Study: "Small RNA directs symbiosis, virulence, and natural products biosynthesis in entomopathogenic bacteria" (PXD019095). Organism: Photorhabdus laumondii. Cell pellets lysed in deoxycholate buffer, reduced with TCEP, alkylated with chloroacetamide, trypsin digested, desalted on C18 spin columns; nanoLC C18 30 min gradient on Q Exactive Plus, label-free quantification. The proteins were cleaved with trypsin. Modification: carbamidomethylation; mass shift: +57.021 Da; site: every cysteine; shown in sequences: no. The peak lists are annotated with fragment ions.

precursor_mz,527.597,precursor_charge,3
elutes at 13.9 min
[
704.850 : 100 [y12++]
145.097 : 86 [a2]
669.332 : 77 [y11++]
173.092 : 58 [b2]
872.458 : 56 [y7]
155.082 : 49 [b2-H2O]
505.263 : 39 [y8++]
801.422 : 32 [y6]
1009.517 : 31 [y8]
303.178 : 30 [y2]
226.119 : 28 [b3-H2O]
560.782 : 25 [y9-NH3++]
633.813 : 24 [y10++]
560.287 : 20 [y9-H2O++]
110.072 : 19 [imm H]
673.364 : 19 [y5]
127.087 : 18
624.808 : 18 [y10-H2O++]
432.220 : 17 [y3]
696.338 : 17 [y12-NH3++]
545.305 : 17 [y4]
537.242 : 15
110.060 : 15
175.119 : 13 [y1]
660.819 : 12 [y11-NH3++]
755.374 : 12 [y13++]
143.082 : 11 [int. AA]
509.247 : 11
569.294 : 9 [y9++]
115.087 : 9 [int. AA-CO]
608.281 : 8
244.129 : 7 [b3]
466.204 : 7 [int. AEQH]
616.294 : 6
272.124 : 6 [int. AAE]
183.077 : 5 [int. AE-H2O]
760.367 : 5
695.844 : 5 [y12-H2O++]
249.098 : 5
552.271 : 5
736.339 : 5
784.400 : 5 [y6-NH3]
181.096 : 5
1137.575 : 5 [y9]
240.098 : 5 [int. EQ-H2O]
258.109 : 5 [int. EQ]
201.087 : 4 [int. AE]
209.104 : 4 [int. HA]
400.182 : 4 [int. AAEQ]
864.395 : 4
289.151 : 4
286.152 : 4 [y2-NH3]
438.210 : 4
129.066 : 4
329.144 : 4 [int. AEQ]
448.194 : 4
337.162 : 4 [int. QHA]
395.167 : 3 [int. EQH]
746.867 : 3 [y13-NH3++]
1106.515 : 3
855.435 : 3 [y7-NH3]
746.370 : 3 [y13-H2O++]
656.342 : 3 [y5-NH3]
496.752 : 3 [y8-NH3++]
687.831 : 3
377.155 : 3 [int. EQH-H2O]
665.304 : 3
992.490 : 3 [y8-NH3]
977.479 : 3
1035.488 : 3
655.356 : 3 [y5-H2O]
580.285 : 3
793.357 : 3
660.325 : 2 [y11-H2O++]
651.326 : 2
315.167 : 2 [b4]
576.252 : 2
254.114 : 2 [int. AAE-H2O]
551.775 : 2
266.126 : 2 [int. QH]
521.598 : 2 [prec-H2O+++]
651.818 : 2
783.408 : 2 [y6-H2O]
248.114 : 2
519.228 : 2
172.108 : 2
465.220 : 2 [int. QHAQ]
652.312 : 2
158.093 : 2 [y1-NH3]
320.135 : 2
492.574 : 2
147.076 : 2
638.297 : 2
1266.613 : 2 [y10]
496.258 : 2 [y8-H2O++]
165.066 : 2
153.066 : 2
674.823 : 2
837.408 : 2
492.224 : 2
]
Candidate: ATAAEQHAQQLEQR - 99%
Molecular formula: C64H105N23O24; Monoisotopic mass: 1579.7703 Da; Backbone bonds with an ion: 13 of 13; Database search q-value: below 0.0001; Organism: Photorhabdus laumondii